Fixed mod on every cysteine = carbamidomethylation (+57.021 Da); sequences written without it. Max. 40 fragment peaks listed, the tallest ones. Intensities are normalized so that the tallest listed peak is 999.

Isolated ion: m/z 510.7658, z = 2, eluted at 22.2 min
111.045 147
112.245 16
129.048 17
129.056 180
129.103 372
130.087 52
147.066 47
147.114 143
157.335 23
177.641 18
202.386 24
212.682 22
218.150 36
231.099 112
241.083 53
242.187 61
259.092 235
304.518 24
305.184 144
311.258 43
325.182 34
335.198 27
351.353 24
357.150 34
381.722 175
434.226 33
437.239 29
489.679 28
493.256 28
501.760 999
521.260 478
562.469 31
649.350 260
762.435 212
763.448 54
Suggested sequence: EELKSESAK (confident, 99%)
Mods: none; Calculated mass: 1019.5135 Da; Mass error: +3.5 ppm; Backbone bonds with an ion: 7 of 8; Source protein: Protein PBDC1 (PBDC1, Q9BVG4); Taxon: Homo sapiens; Order not fixed by the main ion series: none
Labelled peaks:
129.10	y1-H2O
130.09	y1-NH3
147.11	y1
218.15	y2
231.10	a2
241.08	b2-H2O
242.19	internal-LK
259.09	b2
305.18	y3
325.18	y6++
381.72	y7++
434.23	y4
437.24	y8-H2O++
501.76	p-H2O++
521.26	y5
649.35	y6
762.44	y7

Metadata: The sample originates from Homo sapiens. Precursor fragmentation: HCD.